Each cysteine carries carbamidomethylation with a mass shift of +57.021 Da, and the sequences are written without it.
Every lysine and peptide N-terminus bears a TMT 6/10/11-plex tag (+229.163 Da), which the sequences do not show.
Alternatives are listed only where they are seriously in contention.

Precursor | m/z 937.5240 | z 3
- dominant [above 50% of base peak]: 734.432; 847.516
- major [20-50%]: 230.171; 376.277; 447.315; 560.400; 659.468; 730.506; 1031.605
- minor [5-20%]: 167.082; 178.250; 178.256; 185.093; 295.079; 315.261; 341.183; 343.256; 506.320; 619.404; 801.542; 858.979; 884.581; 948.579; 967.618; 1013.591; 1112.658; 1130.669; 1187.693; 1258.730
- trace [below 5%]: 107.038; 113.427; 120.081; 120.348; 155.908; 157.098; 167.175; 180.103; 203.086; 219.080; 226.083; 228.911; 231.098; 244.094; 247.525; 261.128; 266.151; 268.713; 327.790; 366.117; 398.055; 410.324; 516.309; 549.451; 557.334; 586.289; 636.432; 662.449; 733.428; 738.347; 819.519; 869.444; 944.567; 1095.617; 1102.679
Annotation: [(157.098, "int(VG)"), (167.082, "int(PS-H2O)"), (185.093, "int(PS)"), (219.080, "int(M[Oxidation]A)"), (226.083, "int(EN-H2O)"), (230.171, "cleaved tag"), (231.098, "int(TE)"), (244.094, "int(EN)"), (261.128, "int(LM[Oxidation])"), (295.079, "int(M[Oxidation]M[Oxidation])"), (315.261, "a(1)"), (341.183, "int(PSVG)"), (343.256, "b(1)"), (366.117, "int(M[Oxidation]M[Oxidation]A)"), (376.277, "y(1)"), (447.315, "y(2)"), (506.320, "b(2)"), (560.400, "y(3)"), (619.404, "b(3)"), (659.468, "y(4)"), (730.506, "y(5)"), (734.432, "b(4)"), (801.542, "y(6)"), (819.519, "a(5)"), (847.516, "b(5)"), (884.581, "y(7)-CH4SO"), (944.567, "b(6)"), (948.579, "y(7)"), (1013.591, "b(7)-H2O"), (1031.605, "b(7)"), (1095.617, "y(8)"), (1102.679, "a(8)"), (1112.658, "b(8)-H2O"), (1130.669, "b(8)"), (1187.693, "b(9)"), (1258.730, "b(10)")]
Peptide: IYLDLPSVGATENLM[Oxidation]M[Oxidation]AAVLAK
Confidence in the match: 99%
Also possible: -
Molecular formula: C120[13C]8H214N26[15N]2O37S2
Calculated monoisotopic mass: 2809.5375 Da
Matched intensity: 83%
Bonds covered: 18 of 21
Taxon: Desulfitobacterium hafniense
Measured neutral mass: 2809.550 Da
Residues whose order the peaks leave open: T11-L14

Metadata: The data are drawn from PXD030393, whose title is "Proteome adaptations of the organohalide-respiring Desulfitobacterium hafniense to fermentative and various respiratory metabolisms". The analysed material came from Desulfitobacterium hafniense DCB-2. Sample details: strain: DCB-2; material: cells; extract: OFF-Gel peptide fraction; fraction: 02. Digestion enzyme: trypsin. Acquired on Orbitrap Fusion Lumos with HCD.